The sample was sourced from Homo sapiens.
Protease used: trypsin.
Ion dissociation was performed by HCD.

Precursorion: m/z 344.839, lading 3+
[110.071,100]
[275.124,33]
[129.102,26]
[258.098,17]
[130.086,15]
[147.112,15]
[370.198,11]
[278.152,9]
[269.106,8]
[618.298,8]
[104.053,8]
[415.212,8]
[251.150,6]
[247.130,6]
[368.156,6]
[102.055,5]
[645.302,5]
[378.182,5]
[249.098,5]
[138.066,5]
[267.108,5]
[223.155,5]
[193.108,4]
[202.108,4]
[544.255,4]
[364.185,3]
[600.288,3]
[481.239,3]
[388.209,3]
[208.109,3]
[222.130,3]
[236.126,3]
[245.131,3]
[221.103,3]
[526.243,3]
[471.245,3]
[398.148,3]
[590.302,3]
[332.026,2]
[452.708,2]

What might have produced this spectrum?
1) HHLTEHMK, 0.99

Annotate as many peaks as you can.
147.112 [y1] | 278.152 [y2] | 415.212 [y3] | 208.109 [y3 2+] | 544.255 [y4] | 645.302 [y5] | 275.124 [b2] | 138.066 [b2 2+] | 388.209 [b3] | 245.131 [b4 2+] | 618.298 [b5] | 378.182 [b6 2+] | 129.102 [y1-H2O] | 130.086 [y1-NH3] | 526.243 [y4-H2O] | 370.198 [b3-H2O] | 471.245 [b4-H2O] | 236.126 [b4-H2O 2+] | 600.288 [b5-H2O] | 247.130 [a2] | 590.302 [a5] | 223.155 [internal HL-CO] | 249.098 [internal EH-H2O] | 251.150 [internal HL] | 267.108 [internal EH] | 269.106 [internal HM] | 368.156 [internal TEH] | 398.148 [internal EHM] | 481.239 [internal HLTE] | 102.055 [imm(E)] | 104.053 [imm(M)] | 110.071 [imm(H)]